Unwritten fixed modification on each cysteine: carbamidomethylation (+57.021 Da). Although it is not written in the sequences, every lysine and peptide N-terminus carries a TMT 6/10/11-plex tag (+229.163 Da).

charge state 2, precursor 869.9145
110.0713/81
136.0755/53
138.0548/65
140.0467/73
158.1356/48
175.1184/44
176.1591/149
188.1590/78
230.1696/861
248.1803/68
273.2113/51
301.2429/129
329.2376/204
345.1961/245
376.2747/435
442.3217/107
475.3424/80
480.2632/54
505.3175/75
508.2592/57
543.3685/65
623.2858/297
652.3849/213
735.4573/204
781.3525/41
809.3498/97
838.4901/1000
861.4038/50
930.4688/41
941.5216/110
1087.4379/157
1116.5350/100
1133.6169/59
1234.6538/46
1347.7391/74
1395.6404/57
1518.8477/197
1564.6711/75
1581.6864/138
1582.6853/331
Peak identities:
ion	m/z
y1	376.2747
y2	505.3175
y3	652.3849
y5	930.4688
y7	1116.5350
b1	345.1961
b2	508.2592
b3	623.2858
b5	809.3498
b7	1087.4379
a2	480.2632
a5	781.3525
prec-NH3 2+	861.4038
Y immonium	136.0755
whole tag	230.1696
ID: DYDGEYDFEK (high, 99%)
PTMs: only the fixed ones | Theoretical neutral mass: 1737.8139 Da | Error: +0.3 ppm | Share of listed intensity explained: 44% | Bonds covered: 7 of 9 | Organism: Nematostella vectensis | Observed mass: 1737.814 Da | Order taken from the database: G4-E5, Y6-D7

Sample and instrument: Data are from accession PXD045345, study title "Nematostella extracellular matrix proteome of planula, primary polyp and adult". Organism(s): Nematostella vectensis. Sample details: material: decellularized mesoglea (extracellular matrix). Digested with trypsin. Spectra from Q Exactive.